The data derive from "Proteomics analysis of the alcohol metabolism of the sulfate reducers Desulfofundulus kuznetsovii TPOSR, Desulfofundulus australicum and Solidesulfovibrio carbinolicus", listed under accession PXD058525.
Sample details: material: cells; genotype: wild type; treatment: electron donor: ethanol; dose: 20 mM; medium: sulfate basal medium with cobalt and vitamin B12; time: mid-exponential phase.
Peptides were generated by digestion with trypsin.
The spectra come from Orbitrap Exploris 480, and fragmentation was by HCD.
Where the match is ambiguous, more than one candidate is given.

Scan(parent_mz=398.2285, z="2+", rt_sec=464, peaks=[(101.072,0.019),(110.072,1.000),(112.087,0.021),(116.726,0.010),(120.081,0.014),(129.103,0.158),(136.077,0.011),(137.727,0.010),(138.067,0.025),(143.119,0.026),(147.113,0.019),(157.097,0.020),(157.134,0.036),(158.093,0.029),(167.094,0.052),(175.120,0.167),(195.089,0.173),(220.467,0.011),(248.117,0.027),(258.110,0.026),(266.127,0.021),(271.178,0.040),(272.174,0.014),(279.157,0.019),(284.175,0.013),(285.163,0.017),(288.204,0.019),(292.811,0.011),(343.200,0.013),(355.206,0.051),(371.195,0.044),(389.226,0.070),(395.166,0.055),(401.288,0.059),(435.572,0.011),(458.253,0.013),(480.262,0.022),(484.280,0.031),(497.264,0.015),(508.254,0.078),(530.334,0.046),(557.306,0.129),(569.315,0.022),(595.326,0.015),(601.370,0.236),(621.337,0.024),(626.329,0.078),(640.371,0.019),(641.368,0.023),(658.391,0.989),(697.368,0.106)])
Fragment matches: 110.072 is immonium H, 112.087 is immonium R-17, 158.093 is y1-17, 167.094 is a2, 175.120 is y1, 195.089 is b2, 248.117 is b3-18, 258.110 is internal-GAE, 266.127 is b3, 271.178 is y2-17, 288.204 is y2, 371.195 is internal-GAEI, 389.226 is precursor-18^2+, 395.166 is b4, 401.288 is y3, 480.262 is a5, 508.254 is b5, 530.334 is y4, 601.370 is y5, 621.337 is b6, 641.368 is y6-17, 658.391 is y6
Best hit: HGAEILR
Estimated probability: 0.99
Could also be: nothing close
Mods: none; Bonds covered: 6 of 6; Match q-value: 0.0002; Observed mass: 794.442 Da